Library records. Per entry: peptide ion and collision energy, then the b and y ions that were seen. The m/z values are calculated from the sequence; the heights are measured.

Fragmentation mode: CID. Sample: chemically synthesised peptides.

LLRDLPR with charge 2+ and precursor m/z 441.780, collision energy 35
175.119 = 140 <y1>
227.175 = 30 <b2>
272.172 = 100 <y2>
328.696 = 30 <y5++>
383.277 = 70 <b3>
385.256 = 869 <y3>
498.303 = 999 <b4>
500.283 = 140 <y4>
611.388 = 200 <b5>
708.440 = 60 <b6>

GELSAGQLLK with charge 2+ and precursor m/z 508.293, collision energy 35
147.113 = 30 <y1>
187.071 = 170 <b2>
260.197 = 110 <y2>
300.155 = 230 <b3>
373.281 = 80 <y3>
387.187 = 180 <b4>
415.261 = 789 <y8++>
458.225 = 240 <b5>
479.782 = 20 <y9++>
501.340 = 40 <y4>
515.246 = 10 <b6>
558.361 = 769 <y5>
629.398 = 470 <y6>
643.305 = 50 <b7>
716.430 = 999 <y7>
756.389 = 130 <b8>
829.514 = 500 <y8>
869.473 = 380 <b9>

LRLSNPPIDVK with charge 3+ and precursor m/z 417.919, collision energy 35
246.181 = 410 <y2>
270.192 = 80 <b2>
286.176 = 20 <y5++>
292.679 = 80 <b5++>
334.703 = 999 <y6++>
341.206 = 130 <b6++>
389.732 = 40 <b7++>
391.724 = 20 <y7++>
446.274 = 30 <b8++>
470.309 = 50 <b4>
474.292 = 50 <y4>
503.788 = 280 <b9++>
553.322 = 20 <b10++>
571.345 = 380 <y5>
584.352 = 599 <b5>
668.398 = 180 <y6>

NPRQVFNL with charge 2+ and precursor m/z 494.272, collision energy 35
212.103 = 50 <b2>
246.145 = 220 <y2>
368.204 = 50 <b3>
371.703 = 50 <b6++>
393.213 = 280 <y3>
428.725 = 999 <b7++>
437.251 = 80 <y7++>
595.331 = 410 <b5>
620.340 = 30 <y5>
742.399 = 470 <b6>
776.441 = 30 <y6>
856.442 = 80 <b7>

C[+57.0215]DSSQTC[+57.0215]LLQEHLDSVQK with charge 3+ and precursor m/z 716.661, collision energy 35
275.171 = 20 <y2>
276.065 = 120 <b2>
345.195 = 30 <y6++>
363.097 = 80 <b3>
413.725 = 70 <y7++>
450.129 = 20 <b4>
461.272 = 80 <y4>
478.246 = 20 <y8++>
542.275 = 80 <y9++>
576.299 = 40 <y5>
578.188 = 50 <b5>
598.817 = 100 <y10++>
655.359 = 100 <y11++>
679.235 = 20 <b6>
689.383 = 90 <y6>
735.375 = 190 <y12++>
785.898 = 559 <y13++>
786.843 = 170 <b13++>
826.442 = 60 <y7>
839.266 = 10 <b7>
844.356 = 60 <b14++>
849.928 = 210 <y14++>
887.872 = 10 <b15++>
893.444 = 500 <y15++>
937.406 = 999 <b16++>
952.350 = 20 <b8>
955.484 = 50 <y8>
994.473 = 100 <y17++>
1001.436 = 30 <b17++>
1065.434 = 30 <b9>
1083.543 = 40 <y9>
1196.627 = 20 <y10>

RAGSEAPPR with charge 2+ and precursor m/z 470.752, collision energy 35
175.119 = 130 <y1>
228.146 = 40 <b2>
272.172 = 40 <y2>
285.167 = 20 <b3>
357.182 = 70 <y7++>
369.224 = 150 <y3>
372.199 = 90 <b4>
383.696 = 60 <b8++>
392.701 = 420 <y8++>
440.262 = 999 <y4>
501.242 = 959 <b5>
569.304 = 130 <y5>
572.279 = 669 <b6>
656.336 = 60 <y6>
669.331 = 60 <b7>
713.358 = 90 <y7>
766.384 = 140 <b8>
784.395 = 220 <y8>

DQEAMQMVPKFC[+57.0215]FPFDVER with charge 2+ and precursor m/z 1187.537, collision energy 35
403.230 = 50 <y3>
444.173 = 20 <b4>
575.213 = 20 <b5>
703.272 = 20 <b6>
721.350 = 10 <y11++>
762.378 = 80 <y6>
834.312 = 70 <b7>
900.434 = 20 <y14++>
909.446 = 50 <y7>
933.380 = 70 <b8>
965.954 = 30 <y15++>
1001.473 = 70 <y16++>
1065.994 = 40 <y17++>
1069.477 = 70 <y8>
1130.023 = 220 <y18++>
1216.546 = 100 <y9>
1305.597 = 20 <b11>
1344.641 = 20 <y10>
1441.693 = 999 <y11>
1465.627 = 20 <b12>
1540.762 = 130 <y12>
1612.696 = 20 <b13>
1671.802 = 70 <y13>
1799.861 = 30 <y14>
1971.844 = 40 <b16>

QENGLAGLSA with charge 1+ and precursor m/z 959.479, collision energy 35
372.151 = 24 <b3>
418.230 = 83 <y5>
429.173 = 24 <b4>
531.314 = 24 <y6>
542.257 = 178 <b5>
588.335 = 48 <y7>
613.294 = 214 <b6>
670.315 = 83 <b7>
702.378 = 131 <y8>
783.400 = 880 <b8>
831.421 = 24 <y9>
870.432 = 999 <b9>

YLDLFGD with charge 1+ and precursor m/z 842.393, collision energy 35
277.155 = 40 <b2>
338.135 = 50 <y3>
392.182 = 410 <b3>
451.219 = 40 <y4>
505.266 = 250 <b4>
566.246 = 90 <y5>
652.334 = 999 <b5>
709.356 = 310 <b6>

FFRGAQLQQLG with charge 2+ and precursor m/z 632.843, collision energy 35
317.182 = 40 <y3>
445.241 = 30 <y4>
451.245 = 60 <b3>
474.756 = 50 <b8++>
508.267 = 20 <b4>
538.785 = 300 <b9++>
558.325 = 50 <y5>
559.309 = 10 <y10++>
579.304 = 40 <b5>
595.327 = 999 <b10++>
686.383 = 30 <y6>
707.362 = 90 <b6>
814.442 = 20 <y8>
820.446 = 150 <b7>
948.505 = 180 <b8>
970.543 = 30 <y9>
1076.564 = 80 <b9>

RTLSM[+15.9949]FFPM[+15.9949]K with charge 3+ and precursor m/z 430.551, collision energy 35
129.582 = 20 <b2++>
147.113 = 40 <y1>
196.104 = 10 <y3++>
258.156 = 20 <b2>
269.638 = 70 <y4++>
294.148 = 509 <y2>
303.157 = 100 <b5++>
343.173 = 180 <y5++>
371.240 = 130 <b3>
376.692 = 140 <b6++>
391.201 = 999 <y3>
416.690 = 160 <y6++>
450.226 = 430 <b7++>
458.272 = 130 <b4>
460.206 = 40 <y7++>
498.752 = 20 <b8++>
516.748 = 30 <y8++>
538.269 = 260 <y4>
567.272 = 20 <y9++>
572.270 = 140 <b9++>
605.308 = 290 <b5>
685.338 = 400 <y5>
752.376 = 280 <b6>
899.444 = 30 <b7>

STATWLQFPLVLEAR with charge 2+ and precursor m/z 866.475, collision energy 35
246.156 = 20 <y2>
361.172 = 30 <b4>
375.199 = 80 <y3>
488.283 = 250 <y4>
547.251 = 70 <b5>
587.351 = 60 <y5>
660.335 = 150 <b6>
686.393 = 40 <y11++>
700.435 = 30 <y6>
736.917 = 60 <y12++>
772.435 = 50 <y13++>
788.394 = 180 <b7>
797.488 = 919 <y7>
935.462 = 260 <b8>
944.556 = 999 <y8>
1032.515 = 10 <b9>
1072.615 = 879 <y9>
1145.599 = 30 <b10>
1185.699 = 559 <y10>
1244.667 = 170 <b11>
1357.751 = 80 <b12>
1371.778 = 110 <y11>
1472.826 = 10 <y12>
1486.794 = 30 <b13>
1557.831 = 20 <b14>